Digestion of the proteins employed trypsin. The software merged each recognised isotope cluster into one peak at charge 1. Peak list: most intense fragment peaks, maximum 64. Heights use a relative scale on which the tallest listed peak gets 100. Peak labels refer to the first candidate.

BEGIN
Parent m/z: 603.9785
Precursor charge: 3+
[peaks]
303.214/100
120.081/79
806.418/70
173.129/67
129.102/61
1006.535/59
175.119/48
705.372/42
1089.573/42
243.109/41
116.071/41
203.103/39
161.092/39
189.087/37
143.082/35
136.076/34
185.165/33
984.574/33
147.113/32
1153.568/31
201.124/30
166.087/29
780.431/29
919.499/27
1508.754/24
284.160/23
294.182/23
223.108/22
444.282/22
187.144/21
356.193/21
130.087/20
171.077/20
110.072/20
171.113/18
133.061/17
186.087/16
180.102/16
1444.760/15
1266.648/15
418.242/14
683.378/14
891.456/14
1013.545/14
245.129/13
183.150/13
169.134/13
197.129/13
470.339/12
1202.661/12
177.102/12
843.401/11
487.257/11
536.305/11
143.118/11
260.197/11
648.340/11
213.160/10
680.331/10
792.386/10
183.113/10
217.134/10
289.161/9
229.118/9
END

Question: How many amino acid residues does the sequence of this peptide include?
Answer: Its length is 17 residues.

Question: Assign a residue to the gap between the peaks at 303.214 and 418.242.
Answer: Between the peaks lies a gap of 115.028, matching aspartate (D), for which the residue mass is 115.027.

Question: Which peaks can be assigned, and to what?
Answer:
mz,ion
175.119,y(1) +R
303.214,y(2) +K
418.242,y(3) +D
705.372,y(6) +GMV
806.418,y(7) +T
919.499,y(8) +L
1006.535,y(9) +S
1153.568,y(10) +M[Oxidation]
1266.648,y(11) +I
1508.754,y(14) +GGQ
189.087,b(2) +ST
1089.573,y(10)-CH4SO
1202.661,y(11)-CH4SO
1444.760,y(14)-CH4SO
171.077,b(2)-H2O
284.160,b(3)-H2O
161.092,a(2)
243.109,int GGQ
356.193,int IGGQ

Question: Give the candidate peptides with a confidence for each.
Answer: STIGGQIM[Oxidation]SLTGMVDKR (almost certain)

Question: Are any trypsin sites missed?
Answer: Cleavage did not occur after K16; the total is 1.

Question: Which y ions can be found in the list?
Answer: y1, y2, y3, y6, y7, y8, y9, y10, y11 and y14.

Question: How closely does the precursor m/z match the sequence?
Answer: Referenced to the computed m/z of 603.9781, the error is +0.7 ppm.

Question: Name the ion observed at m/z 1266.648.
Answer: mz=1266.648; ion=y(11); description=the last 11 residues (IMSLTGMVDKR), charge 1+